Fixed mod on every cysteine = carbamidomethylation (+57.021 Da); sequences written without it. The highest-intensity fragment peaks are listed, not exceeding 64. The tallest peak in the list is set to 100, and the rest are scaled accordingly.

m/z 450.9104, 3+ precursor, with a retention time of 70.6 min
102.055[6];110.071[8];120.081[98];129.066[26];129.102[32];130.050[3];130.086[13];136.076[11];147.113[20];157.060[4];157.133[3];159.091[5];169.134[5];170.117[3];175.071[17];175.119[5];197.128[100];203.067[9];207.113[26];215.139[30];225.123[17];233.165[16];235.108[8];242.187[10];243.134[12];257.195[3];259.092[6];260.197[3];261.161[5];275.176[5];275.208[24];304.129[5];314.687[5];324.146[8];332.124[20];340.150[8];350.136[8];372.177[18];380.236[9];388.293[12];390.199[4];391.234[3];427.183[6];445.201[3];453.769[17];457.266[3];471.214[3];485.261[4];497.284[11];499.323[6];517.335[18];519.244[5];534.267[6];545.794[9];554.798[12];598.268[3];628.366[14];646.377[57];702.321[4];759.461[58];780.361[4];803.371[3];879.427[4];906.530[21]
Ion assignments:
147.113,y1 +K
275.208,y2 +K
388.293,y3 +I
517.335,y4 +E
646.377,y5 +E
759.461,y6 +L
380.236,y6++
906.530,y7 +F
453.769,y7++
497.284,y8++ +S
554.798,y9++ +D
243.134,b2 +EI
129.102,y1-H2O
130.086,y1-NH3
257.195,y2-H2O
499.323,y4-H2O
628.366,y5-H2O
314.687,y5-H2O++
545.794,y9-H2O++
225.123,b2-H2O
340.150,b3-H2O
427.183,b4-H2O
102.055,a1
215.139,a2
175.071,int(DS-CO)
203.067,int(DS)
207.113,int(SF-CO)
233.165,int(FL-CO)
235.108,int(SF)
242.187,int(IK)
259.092,int(EE)
261.161,int(FL)
332.124,int(DSF-H2O)
350.136,int(DSF)
372.177,int(LEE)
485.261,int(LEEI)
519.244,int(FLEE)
120.081,immonium F
Match: EIDSFLEEIKK (confidence 99%)
Molecular formula: C61H99N13O21; Theoretical neutral mass: 1349.7078 Da; Mass error: +1.1 ppm; Intensity explained: 74%; Taxon: Toxoplasma gondii; Measured neutral mass: 1349.709 Da

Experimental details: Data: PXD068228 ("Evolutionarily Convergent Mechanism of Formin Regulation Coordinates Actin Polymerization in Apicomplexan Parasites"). Organism(s): Toxoplasma gondii ME49. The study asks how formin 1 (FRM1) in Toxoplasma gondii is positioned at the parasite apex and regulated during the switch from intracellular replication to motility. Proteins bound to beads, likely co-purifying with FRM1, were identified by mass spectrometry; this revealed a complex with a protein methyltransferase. Digestion: trypsin. Instrument = Orbitrap Eclipse.